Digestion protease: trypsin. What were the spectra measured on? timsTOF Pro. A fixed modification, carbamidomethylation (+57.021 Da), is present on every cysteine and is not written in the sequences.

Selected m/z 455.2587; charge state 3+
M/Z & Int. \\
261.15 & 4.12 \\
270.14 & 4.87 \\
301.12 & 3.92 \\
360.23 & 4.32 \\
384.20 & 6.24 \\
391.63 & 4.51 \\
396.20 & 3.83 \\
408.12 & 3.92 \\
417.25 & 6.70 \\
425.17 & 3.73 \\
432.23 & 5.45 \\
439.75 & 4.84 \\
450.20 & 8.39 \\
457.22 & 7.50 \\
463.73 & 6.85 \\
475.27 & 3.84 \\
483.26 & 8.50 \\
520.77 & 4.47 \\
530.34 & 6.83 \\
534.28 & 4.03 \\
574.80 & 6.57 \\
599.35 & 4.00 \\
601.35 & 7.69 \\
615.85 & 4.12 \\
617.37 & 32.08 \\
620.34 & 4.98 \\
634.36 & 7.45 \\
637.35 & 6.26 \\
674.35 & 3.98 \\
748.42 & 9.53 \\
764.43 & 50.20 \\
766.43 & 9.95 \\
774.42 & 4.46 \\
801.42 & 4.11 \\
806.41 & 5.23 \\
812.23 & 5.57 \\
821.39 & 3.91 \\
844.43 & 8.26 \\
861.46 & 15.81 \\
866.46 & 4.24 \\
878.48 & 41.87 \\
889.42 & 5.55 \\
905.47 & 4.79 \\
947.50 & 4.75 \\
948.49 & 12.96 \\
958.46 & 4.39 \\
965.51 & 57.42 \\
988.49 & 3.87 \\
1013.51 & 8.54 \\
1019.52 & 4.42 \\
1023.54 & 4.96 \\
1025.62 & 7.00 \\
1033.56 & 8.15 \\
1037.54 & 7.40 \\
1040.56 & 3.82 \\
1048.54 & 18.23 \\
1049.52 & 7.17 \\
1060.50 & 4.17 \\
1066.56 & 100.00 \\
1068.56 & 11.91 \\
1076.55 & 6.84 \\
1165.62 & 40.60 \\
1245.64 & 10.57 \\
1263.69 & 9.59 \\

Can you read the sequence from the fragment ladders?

Precursor m/z = 455.2587, charge = 3+, neutral mass = 1362.754 Da.

y ions: C-terminus first, starting mass water plus a proton (19.018):
y? 261.15: +242.13 = possibly E + L/I, or K + N
y? 417.25: +156.10 = R
y? 530.34: +113.09 = L/I
y? 617.37: +87.03 = S
y? 764.43: +147.06 = F
y? 878.48: +114.05 = N
y? 965.51: +87.03 = S
y? 1066.56: +101.05 = T
y? 1165.62: +99.06 = V
MH+ minus the last y ion: 198.14 = maybe V + V

So far the sequence reads [198.14]VTSNFSLR[242.13], with masses in place of the unread parts. L is written for L/I.

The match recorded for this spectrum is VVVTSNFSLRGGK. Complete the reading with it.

- VV: calculated 198.137, observed 198.14
- GGK: calculated 242.138, observed 242.13
Its calculated mass is 1362.762 Da, and the precursor gives 1362.754.

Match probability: 99%
Interpreted peaks:
ion	m/z
y3	261.15
y4	417.25
y5	530.34
y6	617.37
y7	764.43
y8	878.48
y8(2+)	439.75
y9	965.51
y9(2+)	483.26
y10	1066.56
y11	1165.62
y6-H2O	599.35
y8-NH3	861.46
y9-H2O	947.50
y9-NH3	948.49
y10-H2O	1048.54
y10-NH3	1049.52
y11-NH3(2+)	574.80